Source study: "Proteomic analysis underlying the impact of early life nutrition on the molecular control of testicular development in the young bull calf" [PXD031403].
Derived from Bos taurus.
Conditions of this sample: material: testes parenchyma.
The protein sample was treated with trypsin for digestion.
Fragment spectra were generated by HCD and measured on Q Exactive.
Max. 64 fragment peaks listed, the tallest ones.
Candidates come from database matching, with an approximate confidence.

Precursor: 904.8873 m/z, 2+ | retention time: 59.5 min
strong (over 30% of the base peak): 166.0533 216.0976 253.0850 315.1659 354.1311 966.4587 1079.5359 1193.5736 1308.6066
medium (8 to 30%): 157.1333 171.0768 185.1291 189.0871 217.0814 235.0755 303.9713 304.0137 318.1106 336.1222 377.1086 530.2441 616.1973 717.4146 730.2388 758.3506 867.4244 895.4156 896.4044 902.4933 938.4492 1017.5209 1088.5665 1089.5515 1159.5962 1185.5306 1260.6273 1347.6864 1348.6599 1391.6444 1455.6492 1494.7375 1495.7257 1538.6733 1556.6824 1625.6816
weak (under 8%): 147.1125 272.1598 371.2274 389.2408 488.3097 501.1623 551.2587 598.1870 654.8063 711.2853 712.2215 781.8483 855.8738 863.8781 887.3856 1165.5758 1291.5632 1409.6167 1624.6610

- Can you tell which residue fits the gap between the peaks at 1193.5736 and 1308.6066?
  The residue mass of aspartate (D) is 115.0269, which matches the gap of 115.0330.

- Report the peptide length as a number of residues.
  The peptide is 16 residues long.

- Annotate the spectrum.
  157.1333 = a(2)+ | 166.0533 = y(1)+ | 185.1291 = b(2)+ | 189.0871 = y(2)-CH4SO+ | 217.0814 = int. SE | 235.0755 = y(2)-H2O+ | 253.0850 = y(2)+ | 272.1598 = b(3)+ | 336.1222 = y(3)-H2O+ | 354.1311 = y(3)+ | 501.1623 = y(4)+ | 530.2441 = b(5)+ | 598.1870 = y(5)-H2O+ | 616.1973 = y(5)+ | 654.8063 = b(12)++ | 712.2215 = y(6)-H2O+ | 730.2388 = y(6)+ | 758.3506 = b(7)+ | 867.4244 = a(8)+ | 895.4156 = b(8)+ | 966.4587 = b(9)+ | 1079.5359 = b(10)+ | 1193.5736 = b(11)+ | 1291.5632 = b(12)-NH3+ | 1308.6066 = b(12)+ | 1391.6444 = b(13)-CH4SO+ | 1455.6492 = b(13)+ | 1538.6733 = b(14)-H2O+ | 1556.6824 = b(14)+ | 1624.6610 = y(14)+ | 1625.6816 = b(15)-H2O+

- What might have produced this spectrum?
  * AISEELDHALNDM[+15.9949]TSM[+15.9949] (0.99)
Probable co-eluting peptide: SQVFSTAADGQTQVEIK/2 at m/z 904.95, with 147.1125 = y(1)+ | 216.0976 = b(2)+ | 315.1659 = b(3)+ | 389.2408 = y(3)+ | 488.3097 = y(4)+ | 717.4146 = y(6)+ | 902.4933 = y(8)+ | 1017.5209 = y(9)+ | 1159.5962 = y(11)+ | 1494.7375 = y(14)+